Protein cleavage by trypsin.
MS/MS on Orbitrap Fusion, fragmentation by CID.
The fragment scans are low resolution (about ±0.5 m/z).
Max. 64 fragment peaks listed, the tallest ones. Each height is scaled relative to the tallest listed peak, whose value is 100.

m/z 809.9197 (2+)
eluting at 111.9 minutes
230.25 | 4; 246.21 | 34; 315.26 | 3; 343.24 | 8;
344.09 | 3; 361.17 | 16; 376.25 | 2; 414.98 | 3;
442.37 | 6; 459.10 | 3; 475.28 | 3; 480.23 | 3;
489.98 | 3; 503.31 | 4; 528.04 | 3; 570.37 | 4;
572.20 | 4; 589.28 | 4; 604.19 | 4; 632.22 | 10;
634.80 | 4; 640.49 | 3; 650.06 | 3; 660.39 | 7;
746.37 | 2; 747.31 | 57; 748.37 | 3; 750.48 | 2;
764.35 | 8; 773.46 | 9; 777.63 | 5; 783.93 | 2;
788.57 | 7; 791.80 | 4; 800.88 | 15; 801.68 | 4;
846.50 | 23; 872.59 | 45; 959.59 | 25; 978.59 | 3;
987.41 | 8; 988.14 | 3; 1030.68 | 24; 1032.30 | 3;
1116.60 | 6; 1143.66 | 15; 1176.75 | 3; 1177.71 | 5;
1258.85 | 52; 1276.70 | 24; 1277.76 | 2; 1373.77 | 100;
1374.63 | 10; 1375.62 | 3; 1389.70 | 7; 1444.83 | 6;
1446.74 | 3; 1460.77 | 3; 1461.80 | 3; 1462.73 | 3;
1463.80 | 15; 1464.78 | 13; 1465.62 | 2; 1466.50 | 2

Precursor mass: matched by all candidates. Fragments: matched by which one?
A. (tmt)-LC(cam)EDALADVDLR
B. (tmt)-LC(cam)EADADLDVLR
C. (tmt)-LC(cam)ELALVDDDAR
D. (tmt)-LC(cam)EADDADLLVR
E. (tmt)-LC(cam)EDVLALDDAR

(tmt)-LC(cam)EDVLALDDAR (E).

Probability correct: 0.99
Ions assigned: [(246.21, "y2"), (361.17, "y3"), (589.28, "y5"), (660.39, "y6"), (773.46, "y7"), (872.59, "y8"), (987.41, "y9"), (1116.60, "y10"), (1276.70, "y11"), (503.31, "b2"), (632.22, "b3"), (747.31, "b4"), (846.50, "b5"), (959.59, "b6"), (1030.68, "b7"), (1143.66, "b8"), (1258.85, "b9"), (1373.77, "b10"), (1444.83, "b11"), (315.26, "a1"), (475.28, "a2"), (800.88, "precursor-18^2"), (748.37, "b4 13C"), (1277.76, "y11 13C"), (1374.63, "b10 13C")]